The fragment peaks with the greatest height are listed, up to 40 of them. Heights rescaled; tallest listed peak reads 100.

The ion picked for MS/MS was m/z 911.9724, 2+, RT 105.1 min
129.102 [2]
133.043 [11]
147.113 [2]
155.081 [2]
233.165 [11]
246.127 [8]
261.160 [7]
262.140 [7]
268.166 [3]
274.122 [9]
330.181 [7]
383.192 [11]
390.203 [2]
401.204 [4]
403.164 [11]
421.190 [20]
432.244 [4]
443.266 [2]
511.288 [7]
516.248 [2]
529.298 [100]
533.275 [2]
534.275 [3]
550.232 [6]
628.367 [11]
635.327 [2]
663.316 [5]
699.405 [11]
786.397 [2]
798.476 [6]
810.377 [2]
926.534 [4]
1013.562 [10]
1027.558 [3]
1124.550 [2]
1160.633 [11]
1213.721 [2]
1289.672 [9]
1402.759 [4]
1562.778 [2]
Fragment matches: 147.11 y_1 | 262.14 y_2 | 432.24 y_4 | 529.30 y_5 | 628.37 y_6 | 699.41 y_7 | 798.48 y_8 | 926.53 y_9 | 1013.56 y_10 | 1160.63 y_11 | 1289.67 y_12 | 1402.76 y_13 | 1562.78 y_14 | 261.16 b_2 | 421.19 b_3 | 534.28 b_4 | 663.32 b_5 | 1124.55 b_9 | 129.10 y_1-H2O | 511.29 y_5-H2O | 233.17 a_2 | 635.33 a_5 | 155.08 int. PG | 246.13 int. LC[+57.0215]-CO | 268.17 int. AVP | 274.12 int. LC[+57.0215] | 383.19 int. PGLD | 390.20 int. LEF | 403.16 int. C[+57.0215]LE | 516.25 int. LC[+57.0215]LE | 550.23 int. C[+57.0215]LEF | 133.04 immonium C(cam)
What it could be:
1. FLC[+57.0215]LEFSQVAVPGLDK (high)
PTMs: carbamidomethylation on C3
Elemental formula: C84H131N19O24S
Calculated monoisotopic mass: 1821.9335 Da
Error: -1.8 ppm
Share of listed intensity explained: 93%
Bonds covered: 13 of 15
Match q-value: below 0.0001
Protein: Ubiquinone/menaquinone biosynthesis C-methyltransferase UbiE (ubiE, A0ABX6EH67)
Residues: 170-185

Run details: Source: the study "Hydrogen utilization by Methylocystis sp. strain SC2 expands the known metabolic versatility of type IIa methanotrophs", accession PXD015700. The sample was obtained from Methylocystis hydrogenophila. Sample details: strain: SC2; material: cells. Enzyme used for proteolysis: trypsin. Which instrument? Q Exactive.